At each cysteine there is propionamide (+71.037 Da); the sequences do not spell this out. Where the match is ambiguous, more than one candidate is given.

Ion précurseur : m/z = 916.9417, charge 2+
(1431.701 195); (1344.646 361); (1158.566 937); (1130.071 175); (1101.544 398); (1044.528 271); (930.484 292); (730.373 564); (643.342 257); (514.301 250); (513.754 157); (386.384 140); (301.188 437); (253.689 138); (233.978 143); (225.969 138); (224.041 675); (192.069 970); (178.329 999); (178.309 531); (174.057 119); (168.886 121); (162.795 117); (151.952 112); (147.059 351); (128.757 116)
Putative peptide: LGCGSWGGNSISENVGPK
Certainty: high
Modified residues: only the fixed ones
Share of listed intensity explained: 44%
Backbone bonds with an ion: 10 of 17
Cleavage: one end was not made by the enzyme
Residues whose order the peaks leave open: L1-G4, S10-I11, N14-V15, G16-K18
Peak assignments: [(301.188, "y(3)"), (514.301, "y(5)"), (643.342, "y(6)"), (730.373, "y(7)"), (930.484, "y(9)"), (1044.528, "y(10)"), (1101.544, "y(11)"), (1158.566, "y(12)"), (1344.646, "y(13)"), (1431.701, "y(14)")]

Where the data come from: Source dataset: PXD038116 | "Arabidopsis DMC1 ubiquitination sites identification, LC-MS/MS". The sample: organism: Arabidopsis thaliana; material: recombinant DMC1 protein purified from Escherichia coli; treatment: in vitro ubiquitination assay. The protease here was trypsin. The instrument used was Orbitrap Fusion Lumos.